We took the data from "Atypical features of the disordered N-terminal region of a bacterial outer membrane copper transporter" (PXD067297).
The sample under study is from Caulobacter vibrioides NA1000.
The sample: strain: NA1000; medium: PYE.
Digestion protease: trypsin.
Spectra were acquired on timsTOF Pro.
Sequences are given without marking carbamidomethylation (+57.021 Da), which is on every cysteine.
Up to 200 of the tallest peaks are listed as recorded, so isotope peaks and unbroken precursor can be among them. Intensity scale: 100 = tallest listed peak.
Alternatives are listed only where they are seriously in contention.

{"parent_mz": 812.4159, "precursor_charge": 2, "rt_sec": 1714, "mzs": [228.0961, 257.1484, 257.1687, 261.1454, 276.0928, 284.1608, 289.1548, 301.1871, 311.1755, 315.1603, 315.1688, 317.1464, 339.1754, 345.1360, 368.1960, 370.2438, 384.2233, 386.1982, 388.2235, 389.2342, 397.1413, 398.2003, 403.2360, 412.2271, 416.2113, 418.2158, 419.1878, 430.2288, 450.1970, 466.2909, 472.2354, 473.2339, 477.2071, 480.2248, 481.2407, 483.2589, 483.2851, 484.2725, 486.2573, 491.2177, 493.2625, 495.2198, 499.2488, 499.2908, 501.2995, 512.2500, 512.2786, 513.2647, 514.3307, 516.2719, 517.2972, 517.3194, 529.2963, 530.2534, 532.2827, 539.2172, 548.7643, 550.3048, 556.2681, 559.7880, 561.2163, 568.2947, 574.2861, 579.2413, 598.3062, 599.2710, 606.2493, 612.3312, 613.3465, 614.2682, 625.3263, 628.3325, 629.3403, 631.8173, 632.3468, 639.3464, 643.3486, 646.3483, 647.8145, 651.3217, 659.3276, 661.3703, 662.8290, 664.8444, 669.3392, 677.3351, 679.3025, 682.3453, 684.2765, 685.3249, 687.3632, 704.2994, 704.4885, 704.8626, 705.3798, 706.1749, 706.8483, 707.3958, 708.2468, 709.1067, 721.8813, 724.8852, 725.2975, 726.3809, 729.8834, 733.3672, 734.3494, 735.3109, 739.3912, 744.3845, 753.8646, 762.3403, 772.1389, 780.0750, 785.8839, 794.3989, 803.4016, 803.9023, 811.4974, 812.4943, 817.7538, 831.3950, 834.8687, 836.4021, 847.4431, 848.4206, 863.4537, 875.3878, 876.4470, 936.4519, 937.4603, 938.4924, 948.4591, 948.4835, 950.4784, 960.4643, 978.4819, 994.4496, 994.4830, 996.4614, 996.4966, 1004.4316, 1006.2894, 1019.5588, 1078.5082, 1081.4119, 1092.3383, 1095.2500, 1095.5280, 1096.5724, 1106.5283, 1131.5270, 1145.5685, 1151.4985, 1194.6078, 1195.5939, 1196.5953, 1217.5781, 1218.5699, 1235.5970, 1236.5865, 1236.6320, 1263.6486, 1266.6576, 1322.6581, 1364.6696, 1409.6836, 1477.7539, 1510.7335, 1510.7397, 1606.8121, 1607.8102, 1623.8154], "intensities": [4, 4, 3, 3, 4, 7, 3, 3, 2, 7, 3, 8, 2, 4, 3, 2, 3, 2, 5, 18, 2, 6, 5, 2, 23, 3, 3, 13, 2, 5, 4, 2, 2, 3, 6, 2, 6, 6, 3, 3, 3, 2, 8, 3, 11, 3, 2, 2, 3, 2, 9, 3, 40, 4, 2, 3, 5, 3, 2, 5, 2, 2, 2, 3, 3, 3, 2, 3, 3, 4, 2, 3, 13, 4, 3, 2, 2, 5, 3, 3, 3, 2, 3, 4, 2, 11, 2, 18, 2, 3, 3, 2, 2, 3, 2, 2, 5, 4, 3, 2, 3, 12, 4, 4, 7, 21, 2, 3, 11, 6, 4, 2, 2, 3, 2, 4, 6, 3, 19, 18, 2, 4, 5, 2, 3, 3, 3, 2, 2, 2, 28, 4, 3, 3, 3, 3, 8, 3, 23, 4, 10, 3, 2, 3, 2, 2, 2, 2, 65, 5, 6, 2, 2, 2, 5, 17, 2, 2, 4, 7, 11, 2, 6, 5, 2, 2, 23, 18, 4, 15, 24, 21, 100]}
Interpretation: ITSGAVTGGFSEQKLE (0.99)
Mods: none
Molecular formula: C70H114N18O26
Calculated mass: 1622.8152 Da
Precursor error: +1.3 ppm
Bond coverage: 13 of 15
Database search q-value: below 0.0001
Protein match: DUF4136 domain-containing protein (CCNA_00124, A0A0H3C597)
Location: 31-46
Organism: Caulobacter vibrioides
Neutral mass: 1622.817 Da
Fragment annotation: 261.15 y2 | 284.16 b3-H2O | 317.15 internal TSGA | 370.24 internal QKL | 389.23 y3 | 430.23 b5 | 473.23 internal SEQK | 499.29 y4-H2O | 501.30 a6 | 517.30 y4 | 529.30 b6 | 612.33 b7-H2O | 628.33 y5-H2O | 646.35 y5 | 682.35 b14²⁺ | 687.36 b8 | 726.38 b9-H2O | 729.88 b15-H2O²⁺ | 733.37 y6 | 744.38 b9 | 803.40 precursor-H2O²⁺ | 803.90 precursor-H2O²⁺ 13C | 937.46 y8 | 960.46 b11-H2O | 978.48 b11 | 994.48 y9 | 1078.51 y10-NH3 | 1095.53 y10 | 1194.61 y11 | 1217.58 b13-H2O | 1218.57 b13-NH3 | 1235.60 b13 | 1322.66 y13 | 1409.68 y14 | 1510.74 y15 | 1623.82 precursor